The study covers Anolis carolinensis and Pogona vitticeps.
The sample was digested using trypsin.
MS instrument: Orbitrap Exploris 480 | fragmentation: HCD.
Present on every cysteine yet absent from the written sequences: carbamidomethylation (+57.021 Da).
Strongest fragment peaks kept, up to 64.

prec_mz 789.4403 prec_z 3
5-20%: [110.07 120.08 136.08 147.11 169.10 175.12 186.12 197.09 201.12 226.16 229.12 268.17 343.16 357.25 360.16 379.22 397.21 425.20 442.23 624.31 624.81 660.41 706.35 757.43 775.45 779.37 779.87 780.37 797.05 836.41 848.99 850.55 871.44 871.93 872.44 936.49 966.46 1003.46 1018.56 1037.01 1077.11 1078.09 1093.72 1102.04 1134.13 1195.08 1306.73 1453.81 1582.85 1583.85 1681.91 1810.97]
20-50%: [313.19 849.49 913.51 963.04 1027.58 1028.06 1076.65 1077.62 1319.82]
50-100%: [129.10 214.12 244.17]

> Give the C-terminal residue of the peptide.
The residue is lysine (K).

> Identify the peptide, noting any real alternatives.
VNVEVEFTEPEPERKLIIPK
How sure: 99%
Alternatives: none

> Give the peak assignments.
y1 = 147.11; y2 = 244.17; y3 = 357.25; y9 = 1093.72; y11 = 1319.82; y11^2+ = 660.41; y13^2+ = 775.45; y14^2+ = 848.99; y15^2+ = 913.51; y16^2+ = 963.04; y17^2+ = 1027.58; y18^2+ = 1077.11; y19^2+ = 1134.13; b2 = 214.12; b3 = 313.19; b4 = 442.23; y1-18 = 129.10; y2-18 = 226.16; y17-18^2+ = 1018.56; b2-17 = 197.09; b4-17 = 425.20; a2 = 186.12; internal VE-28 = 201.12; internal VE = 229.12; F immonium = 120.08; y14^2+ M+1 = 849.49; y18^2+ M+1 = 1077.62

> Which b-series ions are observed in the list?
b2, b3 and b4.

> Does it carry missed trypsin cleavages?
Missed cleavage count: 2; located after R14 and K15.

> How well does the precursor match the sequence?
Compared with the calculated m/z (789.4370), the error amounts to +4.1 ppm.

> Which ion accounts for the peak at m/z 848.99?
The peak at m/z 848.99 is y14^2+: the last 14 residues (FTEPEPERKLIIPK), charge 2+.